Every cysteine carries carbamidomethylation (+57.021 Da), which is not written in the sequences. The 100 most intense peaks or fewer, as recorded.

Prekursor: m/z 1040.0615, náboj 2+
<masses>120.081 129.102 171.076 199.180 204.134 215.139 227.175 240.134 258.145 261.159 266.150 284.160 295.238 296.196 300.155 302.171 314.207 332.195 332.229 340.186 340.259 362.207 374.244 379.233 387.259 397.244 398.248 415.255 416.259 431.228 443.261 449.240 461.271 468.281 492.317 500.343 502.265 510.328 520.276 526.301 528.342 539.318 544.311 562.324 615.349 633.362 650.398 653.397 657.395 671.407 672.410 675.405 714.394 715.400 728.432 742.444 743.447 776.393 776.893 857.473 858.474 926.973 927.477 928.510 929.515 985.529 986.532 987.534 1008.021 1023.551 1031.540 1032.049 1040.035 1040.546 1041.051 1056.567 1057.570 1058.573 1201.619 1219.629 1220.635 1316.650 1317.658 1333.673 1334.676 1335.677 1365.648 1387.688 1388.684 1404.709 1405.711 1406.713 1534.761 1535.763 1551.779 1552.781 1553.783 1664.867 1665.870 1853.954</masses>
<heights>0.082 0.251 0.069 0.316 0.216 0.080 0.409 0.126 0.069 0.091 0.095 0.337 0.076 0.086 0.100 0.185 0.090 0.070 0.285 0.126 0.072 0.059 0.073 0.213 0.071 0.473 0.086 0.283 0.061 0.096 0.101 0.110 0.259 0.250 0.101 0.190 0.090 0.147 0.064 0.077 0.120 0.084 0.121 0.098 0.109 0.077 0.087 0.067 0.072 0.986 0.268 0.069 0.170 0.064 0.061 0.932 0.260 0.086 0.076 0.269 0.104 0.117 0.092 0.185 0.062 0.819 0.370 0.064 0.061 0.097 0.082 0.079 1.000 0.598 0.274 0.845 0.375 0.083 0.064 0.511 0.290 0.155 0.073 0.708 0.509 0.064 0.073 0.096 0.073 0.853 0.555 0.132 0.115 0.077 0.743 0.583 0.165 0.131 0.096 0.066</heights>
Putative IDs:
#1 LLSTLFANYAGADAPIEKGK 0.99
Molecular formula: C95H151N23O29 | Calculated mass: 2078.1048 Da | Precursor mass error: +1.8 ppm | Bonds covered: 16 of 19 | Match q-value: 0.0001 | Protein: Myosin-7 (MYH7, P12883) | Protein's organism: Homo sapiens
Identified fragments: 204.134 y2, 332.229 y3, 461.271 y4, 671.407 y6, 742.444 y7, 857.473 y8, 928.510 y9, 985.529 y10, 1056.567 y11, 1219.629 y12, 1333.673 y13, 1404.709 y14, 1551.779 y15, 776.393 y15^2, 1664.867 y16, 926.973 y18^2, 227.175 b2, 314.207 b3, 415.255 b4, 528.342 b5, 675.405 b6, 1023.551 b9, 129.102 y1-18, 443.261 y4-18, 653.397 y6-18, 520.276 y11-17^2, 1201.619 y12-18, 1316.650 y13-17, 1387.688 y14-17, 1534.761 y15-17, 296.196 b3-18, 397.244 b4-18, 510.328 b5-18, 657.395 b6-18, 728.432 b7-18, 199.180 a2, 387.259 a4, 500.343 a5, 1031.540 prec-17^2, 215.139 internal-TL, 240.134 internal-EK-18, 258.145 internal-EK, 261.159 internal-LF, 284.160 internal-LST-18, 302.171 internal-LST, 332.195 internal-LFA, 340.186 internal-PIE, 362.207 internal-TLF, 449.240 internal-STLF, 468.281 internal-PIEK, 120.081 immonium F, 398.248 b4-18 iso1, 416.259 b4 iso1, 672.410 y6 iso1, 743.447 y7 iso1, 776.893 y15^2 iso1, 858.474 y8 iso1, 927.477 y18^2 iso1, 929.515 y9 iso1, 986.532 y10 iso1, 987.534 y10 iso2, 1032.049 prec-17^2 iso1, 1057.570 y11 iso1, 1058.573 y11 iso2, 1220.635 y12 iso1, 1317.658 y13-17 iso1, 1334.676 y13 iso1, 1335.677 y13 iso2, 1388.684 y14-17 iso1, 1405.711 y14 iso1, 1406.713 y14 iso2, 1535.763 y15-17 iso1, 1552.781 y15 iso1, 1553.783 y15 iso2, 1665.870 y16 iso1

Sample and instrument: Species sampled: Homo sapiens. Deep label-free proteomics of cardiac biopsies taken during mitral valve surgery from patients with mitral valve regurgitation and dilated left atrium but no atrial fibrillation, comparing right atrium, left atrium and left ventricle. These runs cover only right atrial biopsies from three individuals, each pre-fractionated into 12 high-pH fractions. Sample conditions: material: right atrium biopsy; clinical group: mitral valve regurgitation; fraction: 6. Proteolysis: trypsin. The spectra come from Q Exactive, and fragmentation was by HCD.